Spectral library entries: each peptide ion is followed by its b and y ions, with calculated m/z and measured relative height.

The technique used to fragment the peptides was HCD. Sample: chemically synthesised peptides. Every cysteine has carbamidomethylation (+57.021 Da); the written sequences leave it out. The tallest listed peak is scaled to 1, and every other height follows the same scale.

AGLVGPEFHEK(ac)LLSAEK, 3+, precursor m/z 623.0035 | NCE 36
```
(129.066 : 0.07) b2
(147.113 : 0.41) y1
(242.150 : 1.00) b3
(276.155 : 0.20) y2
(341.218 : 0.17) b4
(347.193 : 0.20) y3
(434.225 : 0.42) y4
(547.309 : 0.22) y5
(548.803 : 0.16) y9²⁺
(622.338 : 0.18) y10²⁺
(660.393 : 0.07) y6
(735.385 : 0.35) y12²⁺
(763.896 : 0.55) y13²⁺
(813.430 : 0.18) y14²⁺
(830.498 : 0.18) y7
(959.541 : 0.29) y8
(1096.600 : 0.25) y9
(1243.668 : 0.12) y10
```

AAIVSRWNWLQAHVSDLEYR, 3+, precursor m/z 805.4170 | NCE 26
```
(338.182 : 0.67) y2
(509.751 : 0.33) y8²⁺
(580.309 : 0.33) y4
(767.407 : 0.67) b13²⁺
(782.368 : 1.00) y6
(816.942 : 0.67) b14²⁺
(881.436 : 0.67) y7
(917.971 : 0.33) b16²⁺
(1018.495 : 0.67) y8
(1039.034 : 0.67) b18²⁺
```

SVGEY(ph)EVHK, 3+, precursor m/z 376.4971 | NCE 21
```
(147.113 : 0.03) y1
(187.108 : 0.10) b2
(284.172 : 0.02) y2
(378.160 : 0.03) y5²⁺
(383.240 : 0.01) y3
(442.681 : 0.03) y6²⁺
(471.192 : 1.00) y7²⁺
(512.283 : 0.01) y4
(520.726 : 0.05) y8²⁺
(755.312 : 0.09) y5
```